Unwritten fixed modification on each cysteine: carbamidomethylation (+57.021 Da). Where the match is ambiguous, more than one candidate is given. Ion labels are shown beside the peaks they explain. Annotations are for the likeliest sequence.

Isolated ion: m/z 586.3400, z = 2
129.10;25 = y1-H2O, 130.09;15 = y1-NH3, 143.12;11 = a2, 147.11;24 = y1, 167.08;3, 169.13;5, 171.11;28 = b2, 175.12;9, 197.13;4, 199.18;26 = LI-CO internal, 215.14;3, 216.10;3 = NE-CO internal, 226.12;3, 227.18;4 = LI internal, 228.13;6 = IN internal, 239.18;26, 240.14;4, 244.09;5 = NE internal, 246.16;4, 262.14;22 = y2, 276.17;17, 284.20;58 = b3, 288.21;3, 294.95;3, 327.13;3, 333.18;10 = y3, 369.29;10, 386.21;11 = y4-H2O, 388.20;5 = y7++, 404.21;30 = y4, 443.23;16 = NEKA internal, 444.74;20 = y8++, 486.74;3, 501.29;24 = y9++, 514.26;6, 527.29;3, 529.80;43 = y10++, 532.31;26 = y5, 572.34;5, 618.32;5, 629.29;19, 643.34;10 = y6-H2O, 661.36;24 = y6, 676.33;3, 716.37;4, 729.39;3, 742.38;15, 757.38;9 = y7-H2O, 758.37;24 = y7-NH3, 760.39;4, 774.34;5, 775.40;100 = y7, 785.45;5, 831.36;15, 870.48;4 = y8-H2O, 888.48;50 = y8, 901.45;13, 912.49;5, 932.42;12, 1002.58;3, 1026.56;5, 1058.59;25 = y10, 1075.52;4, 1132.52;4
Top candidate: IGLINEKAADK (confidence 99%)
Modifications: none | Mass error: +3.9 ppm | Explained intensity: 73% | Backbone bonds with an ion: 10 of 10 | Protein: BPI fold-containing family B member 1 (BPIFB1, Q8TDL5) | Position in protein: 321-331 | Taxon: Homo sapiens | Precursor neutral mass: 1170.665 Da | Residues whose order the peaks leave open: none

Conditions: This sample is of Homo sapiens origin. Fragmentation | HCD.